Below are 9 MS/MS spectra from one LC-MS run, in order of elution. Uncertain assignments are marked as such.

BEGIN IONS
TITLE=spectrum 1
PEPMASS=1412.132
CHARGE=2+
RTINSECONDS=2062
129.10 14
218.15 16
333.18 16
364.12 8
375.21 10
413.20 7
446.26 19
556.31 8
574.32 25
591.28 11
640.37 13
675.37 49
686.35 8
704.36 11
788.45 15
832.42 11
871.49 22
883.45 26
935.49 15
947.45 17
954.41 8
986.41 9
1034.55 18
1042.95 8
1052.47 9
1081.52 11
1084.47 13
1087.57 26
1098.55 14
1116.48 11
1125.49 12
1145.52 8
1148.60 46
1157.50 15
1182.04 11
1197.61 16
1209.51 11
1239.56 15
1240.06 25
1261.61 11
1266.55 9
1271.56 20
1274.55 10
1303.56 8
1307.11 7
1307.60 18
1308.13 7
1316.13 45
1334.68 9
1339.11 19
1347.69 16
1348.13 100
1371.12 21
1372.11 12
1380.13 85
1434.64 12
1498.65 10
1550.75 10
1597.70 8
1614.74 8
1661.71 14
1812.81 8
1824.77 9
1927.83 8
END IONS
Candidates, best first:
  KVM[Dioxidation]SELQDMDESHYYM[Oxidation]ITQLDAK (45%)
  KVMSELQDM[Dioxidation]DESHYYM[Oxidation]ITQLDAK (40%)
  none of these (15%)
Same sequence; the site is what is uncertain.
Observed mass: 2822.249 Da
Peak annotations for the leading candidate: y1-H2O = 129.10, y2 = 218.15, y3 = 333.18, y4 = 446.26, y5-H2O = 556.31, y5 = 574.32, y6 = 675.37, y7 = 788.45, y8-CH4SO = 871.49, y8 = 935.49, y9-CH4SO = 1034.55, y9-NH3 = 1081.52, y9 = 1098.55, b18-H2O++ = 1116.48, y10-CH4SO = 1197.61, b10 = 1209.51, y10 = 1261.61, b21++ = 1303.56, precursor-CH4SO++ = 1380.13, y13-CH4SO = 1550.75, y13 = 1614.74

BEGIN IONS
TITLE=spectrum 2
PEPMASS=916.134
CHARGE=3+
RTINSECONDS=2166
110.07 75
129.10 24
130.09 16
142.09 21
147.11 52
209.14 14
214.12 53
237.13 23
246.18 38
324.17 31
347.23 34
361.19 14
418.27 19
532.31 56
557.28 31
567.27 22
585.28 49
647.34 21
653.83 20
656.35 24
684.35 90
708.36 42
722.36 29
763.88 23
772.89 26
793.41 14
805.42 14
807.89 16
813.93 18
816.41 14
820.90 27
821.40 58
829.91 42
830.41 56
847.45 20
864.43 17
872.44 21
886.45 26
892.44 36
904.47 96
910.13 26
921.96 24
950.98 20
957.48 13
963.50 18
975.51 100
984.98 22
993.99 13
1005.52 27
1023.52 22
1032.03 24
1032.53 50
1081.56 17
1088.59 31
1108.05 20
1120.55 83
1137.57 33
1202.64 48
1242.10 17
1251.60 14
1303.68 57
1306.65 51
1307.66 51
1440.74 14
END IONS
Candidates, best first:
  VNFSHVHAIDK[Carboxymethyl]HTNLAGSIDNATVK (75%)
  none of these (25%)
Observed mass: 2745.380 Da
Peak annotations: H immonium = 110.07, y1-H2O = 129.10, y1-NH3 = 130.09, y1 = 147.11, int(HV-CO) = 209.14, b2 = 214.12, int(HV) = 237.13, y2 = 246.18, int(K[Carboxymethyl]H) = 324.17, y3 = 347.23, b3 = 361.19, y4 = 418.27, y5 = 532.31, a5 = 557.28, b5-H2O = 567.27, b5 = 585.28, y6 = 647.34, b11++ = 653.83, a6 = 656.35, b6 = 684.35, b12++ = 722.36, b13-H2O++ = 763.88, b13++ = 772.89, a7 = 793.41, y15-NH3++ = 805.42, y15++ = 813.93, b14-H2O++ = 820.90, b7 = 821.40, b14++ = 829.91, b14++ isotope = 830.41, y8 = 847.45, b15++ = 886.45, b8 = 892.44, y9 = 904.47, precursor-H2O+++ = 910.13, b16++ = 921.96, y18++ = 963.50, y10 = 975.51, b18-H2O++ = 984.98, b18++ = 993.99, b9 = 1005.52, y19-NH3++ = 1023.52, y19++ = 1032.03, y19++ isotope = 1032.53, y20++ = 1081.56, y11 = 1088.59, b20++ = 1108.05, b10 = 1120.55, y12 = 1202.64, b23-H2O++ = 1242.10, y13 = 1303.68, b11 = 1306.65, b11 isotope = 1307.66, y14 = 1440.74

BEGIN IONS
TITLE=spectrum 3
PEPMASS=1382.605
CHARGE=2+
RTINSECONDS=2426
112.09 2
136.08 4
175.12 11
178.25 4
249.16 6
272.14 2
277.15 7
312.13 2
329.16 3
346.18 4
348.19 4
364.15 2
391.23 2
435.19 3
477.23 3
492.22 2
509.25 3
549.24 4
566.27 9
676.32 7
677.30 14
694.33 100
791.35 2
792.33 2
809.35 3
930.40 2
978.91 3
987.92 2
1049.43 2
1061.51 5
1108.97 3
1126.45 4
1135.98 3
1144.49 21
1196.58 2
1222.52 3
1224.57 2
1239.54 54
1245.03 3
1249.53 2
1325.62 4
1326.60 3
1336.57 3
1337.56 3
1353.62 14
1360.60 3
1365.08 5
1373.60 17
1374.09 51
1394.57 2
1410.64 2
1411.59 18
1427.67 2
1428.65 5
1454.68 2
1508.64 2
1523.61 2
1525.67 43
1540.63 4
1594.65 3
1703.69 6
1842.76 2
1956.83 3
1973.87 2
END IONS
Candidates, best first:
  IYAEAGWNRYEGDLD[Dehydrated]GYDQGYGNR (60%)
  IYAEAGWNRYEGDLDGYD[Dehydrated]QGYGNR (25%)
  none of these (15%)
Same sequence; the site is what is uncertain.
Observed mass: 2763.195 Da
Peak annotations for the leading candidate: R-NH3 immonium = 112.09, Y immonium = 136.08, y1 = 175.12, a2 = 249.16, y2-NH3 = 272.14, b2 = 277.15, y3-NH3 = 329.16, y3 = 346.18, b3 = 348.19, int(YAE) = 364.15, int(YAEA) = 435.19, b4 = 477.23, y4-NH3 = 492.22, y4 = 509.25, y5-NH3 = 549.24, y5 = 566.27, y6-NH3 = 677.30, y6 = 694.33, y7-H2O = 791.35, y7-NH3 = 792.33, y7 = 809.35, y16++ = 930.40, y17-NH3++ = 978.91, b9 = 1061.51, y19++ = 1108.97, y10 = 1126.45, y20-NH3++ = 1135.98, y20++ = 1144.49, a10 = 1196.58, y11-NH3 = 1222.52, b10 = 1224.57, y11 = 1239.54, a11 = 1325.62, b11 = 1353.62, precursor-H2O++ = 1373.60, precursor-NH3++ = 1374.09, y13-NH3 = 1394.57, b12 = 1410.64, y13 = 1411.59, b13-NH3 = 1508.64, y14-NH3 = 1523.61, b13 = 1525.67, y14 = 1540.63, y15 = 1703.69, y16-NH3 = 1842.76

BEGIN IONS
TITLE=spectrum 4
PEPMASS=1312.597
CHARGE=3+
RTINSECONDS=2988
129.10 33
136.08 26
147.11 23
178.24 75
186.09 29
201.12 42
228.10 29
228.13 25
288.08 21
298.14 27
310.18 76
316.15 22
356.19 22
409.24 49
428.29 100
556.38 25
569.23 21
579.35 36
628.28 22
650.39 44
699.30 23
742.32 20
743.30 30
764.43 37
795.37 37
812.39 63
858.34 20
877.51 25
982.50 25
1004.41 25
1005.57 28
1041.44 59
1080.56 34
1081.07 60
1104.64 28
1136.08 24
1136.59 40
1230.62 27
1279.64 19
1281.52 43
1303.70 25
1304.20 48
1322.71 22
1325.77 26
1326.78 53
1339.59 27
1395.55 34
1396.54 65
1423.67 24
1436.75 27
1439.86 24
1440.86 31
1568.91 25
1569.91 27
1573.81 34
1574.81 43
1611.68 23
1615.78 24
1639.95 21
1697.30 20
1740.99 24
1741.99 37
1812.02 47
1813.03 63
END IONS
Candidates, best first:
  NDGAGQYGYNAYSN[Deamidated]GDQPVYNIHNSMVQLNAGIVYK (70%)
  NDGAGQYGYN[Deamidated]AYSNGDQPVYNIHNSMVQLNAGIVYK (10%)
  none of these (20%)
Same sequence; the site is what is uncertain.
Observed mass: 3934.769 Da
Peak annotations for the leading candidate: y1-H2O = 129.10, Y immonium = 136.08, y1 = 147.11, int(GAG) = 186.09, int(N[Deamidated]GD) = 288.08, y2 = 310.18, int(QLN) = 356.19, y3 = 409.24, y5 = 579.35, y6 = 650.39, y7 = 764.43, y8 = 877.51, y17++ = 982.50, y9 = 1005.57, y19++ = 1080.56, y19++ isotope = 1081.07, y10 = 1104.64, y20-NH3++ = 1136.08, y20-NH3++ isotope = 1136.59, y22++ = 1230.62, y12 = 1322.71, y13 = 1436.75, y14 = 1573.81, y14 isotope = 1574.81, y29++ = 1615.78, y30++ = 1697.30

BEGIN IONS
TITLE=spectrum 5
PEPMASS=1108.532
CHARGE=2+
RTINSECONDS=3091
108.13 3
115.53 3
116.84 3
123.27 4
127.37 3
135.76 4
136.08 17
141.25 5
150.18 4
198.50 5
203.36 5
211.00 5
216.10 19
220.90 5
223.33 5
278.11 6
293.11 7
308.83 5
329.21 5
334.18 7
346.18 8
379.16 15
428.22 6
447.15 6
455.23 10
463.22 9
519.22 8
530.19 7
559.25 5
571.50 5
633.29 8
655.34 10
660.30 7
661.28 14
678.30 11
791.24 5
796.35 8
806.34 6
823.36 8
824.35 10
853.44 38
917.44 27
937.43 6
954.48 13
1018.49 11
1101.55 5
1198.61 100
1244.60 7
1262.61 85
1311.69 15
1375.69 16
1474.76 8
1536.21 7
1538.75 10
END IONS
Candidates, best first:
  TNYEGLYIPFTPTSIM[Oxidation]D[Dehydrated]GAK (35%)
  none of these (65%)
Observed mass: 2215.049 Da
Peak annotations: Y immonium = 136.08, b2 = 216.10, int(NY) = 278.11, int(YE) = 293.11, int(GLY) = 334.18, int(PFT) = 346.18, b3 = 379.16, y5-CH4SO = 455.23, int(YEGL) = 463.22, y5 = 519.22, y7-CH4SO = 655.34, b6-H2O = 660.30, b6-NH3 = 661.28, b6 = 678.30, b7-H2O = 823.36, b7-NH3 = 824.35, y9-CH4SO = 853.44, y9 = 917.44, b8-NH3 = 937.43, y10 = 1018.49, y11-CH4SO = 1101.55, y12-CH4SO = 1198.61, y12-H2O = 1244.60, y12 = 1262.61, y13-CH4SO = 1311.69, y13 = 1375.69, y14-CH4SO = 1474.76, y14 = 1538.75

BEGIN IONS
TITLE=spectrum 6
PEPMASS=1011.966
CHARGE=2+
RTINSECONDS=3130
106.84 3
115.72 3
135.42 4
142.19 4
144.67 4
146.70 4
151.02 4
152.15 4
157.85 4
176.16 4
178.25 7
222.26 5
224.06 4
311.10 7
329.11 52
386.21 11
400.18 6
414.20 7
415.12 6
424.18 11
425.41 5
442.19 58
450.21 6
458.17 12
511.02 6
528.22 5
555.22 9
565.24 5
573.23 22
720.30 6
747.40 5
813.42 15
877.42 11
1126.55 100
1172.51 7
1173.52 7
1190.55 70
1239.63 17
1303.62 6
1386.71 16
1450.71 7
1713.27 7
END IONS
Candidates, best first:
  [Acetyl]-GNDLMFIPTDAQIDQM[Oxidation]R (85%)
  none of these (15%)
Chemical formula: C85H135N23O30S2; Observed mass: 2021.917 Da
Peak annotations: b3-H2O = 311.10, b3 = 329.11, y3-CH4SO = 386.21, a4 = 414.20, b4-H2O = 424.18, b4 = 442.19, y3 = 450.21, b5-H2O = 555.22, y4 = 565.24, b5 = 573.23, b6 = 720.30, y7-CH4SO = 813.42, y7 = 877.42, y10-CH4SO = 1126.55, y10-NH3 = 1173.52, y10 = 1190.55, y11-CH4SO = 1239.63, y11 = 1303.62, y12-CH4SO = 1386.71, y12 = 1450.71

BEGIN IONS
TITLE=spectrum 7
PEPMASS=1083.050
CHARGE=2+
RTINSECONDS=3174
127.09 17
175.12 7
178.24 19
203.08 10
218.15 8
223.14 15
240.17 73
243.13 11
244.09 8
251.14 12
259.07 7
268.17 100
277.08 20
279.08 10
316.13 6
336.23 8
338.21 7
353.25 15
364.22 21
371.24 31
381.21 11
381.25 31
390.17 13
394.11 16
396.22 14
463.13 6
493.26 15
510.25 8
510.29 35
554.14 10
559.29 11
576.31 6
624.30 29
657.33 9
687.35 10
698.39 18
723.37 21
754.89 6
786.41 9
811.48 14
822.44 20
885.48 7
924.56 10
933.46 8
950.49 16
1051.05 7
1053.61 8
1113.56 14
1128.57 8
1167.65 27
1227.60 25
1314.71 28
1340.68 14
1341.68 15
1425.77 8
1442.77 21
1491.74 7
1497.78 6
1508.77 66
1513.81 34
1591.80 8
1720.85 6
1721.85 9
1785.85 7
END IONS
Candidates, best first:
  [Delta:H(2)C(2)]-QLIEM[Oxidation]PALNYQVVNEYAK (85%)
  none of these (15%)
Observed mass: 2164.085 Da
Peak annotations: a1 = 127.09, y2 = 218.15, a2 = 240.17, int(IE) = 243.13, int(NE) = 244.09, b2-NH3 = 251.14, int(EM[Oxidation]-H2O) = 259.07, b2 = 268.17, int(EM[Oxidation]) = 277.08, int(M[Oxidation]PA) = 316.13, a3 = 353.25, b3-NH3 = 364.22, y3 = 381.21, b3 = 381.25, int(IEM[Oxidation]) = 390.17, int(PALN) = 396.22, b4-NH3 = 493.26, y4 = 510.25, b4 = 510.29, int(PALNY) = 559.29, y5 = 624.30, b5 = 657.33, int(PALNYQ) = 687.35, y6 = 723.37, y13++ = 754.89, y7 = 822.44, y8-NH3 = 933.46, y8 = 950.49, precursor-CH4SO++ = 1051.05, y9 = 1113.56, y10 = 1227.60, y11 = 1340.68, y11 isotope = 1341.68, y13-NH3 = 1491.74, y13 = 1508.77, y14-CH4SO = 1591.80, y15-CH4SO = 1720.85, y15-CH4SO isotope = 1721.85

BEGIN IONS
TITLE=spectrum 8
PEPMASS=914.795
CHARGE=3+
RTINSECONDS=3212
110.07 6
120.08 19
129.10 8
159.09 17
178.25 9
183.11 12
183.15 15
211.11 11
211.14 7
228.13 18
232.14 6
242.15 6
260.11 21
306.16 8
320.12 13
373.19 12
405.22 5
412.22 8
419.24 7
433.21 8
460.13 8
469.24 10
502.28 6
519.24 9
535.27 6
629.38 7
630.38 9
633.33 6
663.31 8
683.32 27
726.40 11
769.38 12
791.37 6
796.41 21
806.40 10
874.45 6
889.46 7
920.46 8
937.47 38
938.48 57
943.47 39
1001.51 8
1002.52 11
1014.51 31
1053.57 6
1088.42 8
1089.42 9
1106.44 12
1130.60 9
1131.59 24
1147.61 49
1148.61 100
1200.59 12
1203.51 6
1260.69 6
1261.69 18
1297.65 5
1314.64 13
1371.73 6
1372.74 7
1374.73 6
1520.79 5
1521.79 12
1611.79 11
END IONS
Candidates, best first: not identified
Observed mass: 2741.363 Da

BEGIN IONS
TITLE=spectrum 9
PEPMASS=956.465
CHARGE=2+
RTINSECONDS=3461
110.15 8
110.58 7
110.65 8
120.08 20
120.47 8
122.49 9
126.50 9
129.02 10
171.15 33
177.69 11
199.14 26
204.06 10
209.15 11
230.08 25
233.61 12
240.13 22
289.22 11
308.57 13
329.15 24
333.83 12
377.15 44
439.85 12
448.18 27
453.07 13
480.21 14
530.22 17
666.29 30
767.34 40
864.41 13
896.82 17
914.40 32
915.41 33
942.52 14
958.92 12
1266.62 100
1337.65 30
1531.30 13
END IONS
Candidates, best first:
  VVNDFAPAAIFTWDW[Dioxidation]K (35%)
  none of these (65%)
Observed mass: 1910.915 Da
Peak annotations: F immonium = 120.08, a2 = 171.15, b2 = 199.14, int(ND) = 230.08, int(APA) = 240.13, int(VND) = 329.15, int(NDF) = 377.15, int(NDFA) = 448.18, y3 = 480.21, y4 = 666.29, y5 = 767.34, y6 = 914.40, y6 isotope = 915.41, y10 = 1266.62, y11 = 1337.65

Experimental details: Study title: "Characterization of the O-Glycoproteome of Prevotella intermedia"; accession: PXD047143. Species of origin: Prevotella intermedia ATCC 25611 = DSM 20706. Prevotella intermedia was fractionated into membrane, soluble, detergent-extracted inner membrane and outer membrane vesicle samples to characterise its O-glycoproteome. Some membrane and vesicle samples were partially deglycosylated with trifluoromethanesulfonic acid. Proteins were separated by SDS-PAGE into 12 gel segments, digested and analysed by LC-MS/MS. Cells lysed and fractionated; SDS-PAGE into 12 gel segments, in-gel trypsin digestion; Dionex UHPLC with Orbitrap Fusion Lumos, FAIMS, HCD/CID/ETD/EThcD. Experimental condition: strain: ATCC 25611. Protease: trypsin. The spectra were recorded on Orbitrap Fusion Lumos.